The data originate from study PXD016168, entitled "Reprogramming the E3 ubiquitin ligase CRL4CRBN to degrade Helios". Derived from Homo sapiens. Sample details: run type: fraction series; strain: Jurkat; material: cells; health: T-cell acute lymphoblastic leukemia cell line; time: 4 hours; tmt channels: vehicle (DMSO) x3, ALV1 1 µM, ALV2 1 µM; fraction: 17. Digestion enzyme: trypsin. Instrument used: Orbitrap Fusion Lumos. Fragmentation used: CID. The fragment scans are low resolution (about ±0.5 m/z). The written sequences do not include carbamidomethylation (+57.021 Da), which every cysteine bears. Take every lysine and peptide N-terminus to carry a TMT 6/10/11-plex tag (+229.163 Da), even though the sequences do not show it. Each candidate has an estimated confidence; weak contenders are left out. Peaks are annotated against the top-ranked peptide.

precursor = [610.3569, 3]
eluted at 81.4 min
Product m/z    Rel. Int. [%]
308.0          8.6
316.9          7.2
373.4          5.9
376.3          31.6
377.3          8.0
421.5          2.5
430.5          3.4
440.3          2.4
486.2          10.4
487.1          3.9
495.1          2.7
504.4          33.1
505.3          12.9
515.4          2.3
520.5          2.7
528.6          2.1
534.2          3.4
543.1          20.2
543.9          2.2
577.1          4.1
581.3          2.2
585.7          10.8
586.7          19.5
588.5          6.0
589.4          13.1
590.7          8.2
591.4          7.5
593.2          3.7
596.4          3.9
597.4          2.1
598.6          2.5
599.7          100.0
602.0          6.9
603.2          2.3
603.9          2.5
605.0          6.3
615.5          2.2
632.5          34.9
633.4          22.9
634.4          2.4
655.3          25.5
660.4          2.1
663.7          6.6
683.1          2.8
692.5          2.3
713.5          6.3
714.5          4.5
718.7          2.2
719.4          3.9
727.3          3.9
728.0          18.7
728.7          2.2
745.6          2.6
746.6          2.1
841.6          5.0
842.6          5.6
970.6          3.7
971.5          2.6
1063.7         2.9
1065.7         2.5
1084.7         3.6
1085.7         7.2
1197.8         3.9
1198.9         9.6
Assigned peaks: 376.3 = y1 +K, 504.4 = y2 +Q, 632.5 = y3 +Q, 745.6 = y4 +I, 440.3 = b2 +PL, 713.5 = b5 +SSV, 1084.7 = b8 +QEN, 543.1 = b8²⁺, 599.7 = b9²⁺ +I, 596.4 = b4-H2O, 308.0 = b4²⁺ or y3-H2O²⁺, 377.3 = y1+i, 505.3 = y2+i
Potential peptides:
1. PLSSVQENIQQK, probability 99%
Modified residues: only the fixed ones
Monoisotopic mass: 1828.0460 Da
Precursor error: +1.6 ppm
Matched intensity: 48%
Bond coverage: 6 of 11
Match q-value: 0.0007
Protein match: Kinesin-like protein KIF11 (KIF11, P52732)
Protein positions: 746-757
Protein's organism: Homo sapiens
Observed mass: 1828.049 Da
Residues whose order the peaks leave open: P1-L2, S3-V5, Q6-N8